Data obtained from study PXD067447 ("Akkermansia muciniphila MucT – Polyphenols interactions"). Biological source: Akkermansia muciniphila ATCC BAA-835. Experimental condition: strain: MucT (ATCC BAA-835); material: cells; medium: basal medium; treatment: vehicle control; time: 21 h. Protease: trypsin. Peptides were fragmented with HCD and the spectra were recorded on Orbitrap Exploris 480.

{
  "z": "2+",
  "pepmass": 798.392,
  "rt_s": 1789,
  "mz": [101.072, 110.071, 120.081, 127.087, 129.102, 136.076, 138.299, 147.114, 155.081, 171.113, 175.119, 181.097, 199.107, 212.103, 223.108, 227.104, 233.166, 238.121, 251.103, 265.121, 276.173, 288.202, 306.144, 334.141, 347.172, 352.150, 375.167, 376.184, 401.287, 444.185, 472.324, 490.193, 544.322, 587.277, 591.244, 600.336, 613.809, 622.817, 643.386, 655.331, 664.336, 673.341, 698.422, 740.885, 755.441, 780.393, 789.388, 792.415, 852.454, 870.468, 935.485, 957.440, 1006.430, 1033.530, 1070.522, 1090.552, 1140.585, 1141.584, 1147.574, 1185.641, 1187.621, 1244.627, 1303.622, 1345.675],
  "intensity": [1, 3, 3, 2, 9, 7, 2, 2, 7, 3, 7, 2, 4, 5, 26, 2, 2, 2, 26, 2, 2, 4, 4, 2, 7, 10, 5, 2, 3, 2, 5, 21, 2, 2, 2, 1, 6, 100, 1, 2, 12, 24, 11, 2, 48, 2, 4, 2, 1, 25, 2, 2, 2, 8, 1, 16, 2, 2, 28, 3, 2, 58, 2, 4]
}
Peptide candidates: {"SYTPGGYDGPEAILR": "99%"}
PTMs: none
Calculated monoisotopic mass: 1594.7627 Da
Share of listed intensity explained: 87%
Bonds covered: 12 of 14
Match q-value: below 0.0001
Protein: Calcineurin-like phosphoesterase domain-containing protein (Amuc_1081, B2UR22)
Protein positions: 259-273
Species: Akkermansia muciniphila
Ion assignments: 175.119 = y1, 288.202 = y2, 401.287 = y3, 472.324 = y4, 698.422 = y6, 755.441 = y7, 870.468 = y8, 1033.530 = y9, 1090.552 = y10, 1147.574 = y11, 1244.627 = y12, 622.817 = y12 2+, 1345.675 = y13, 673.341 = y13 2+, 251.103 = b2, 352.150 = b3, 852.454 = y8-H2O, 613.809 = y12-H2O 2+, 664.336 = y13-H2O 2+, 334.141 = b3-H2O, 223.108 = a2, 789.388 = prec-H2O 2+, 127.087 = internal-PG-CO, 155.081 = internal-PG, 171.113 = internal-TP-CO, 181.097 = internal-TP-H2O, 199.107 = internal-TP, 212.103 = internal-PGG, 227.104 = internal-PE, 265.121 = internal-YT, 375.167 = internal-PGGY, 490.193 = internal-PGGYD, 136.076 = Y immonium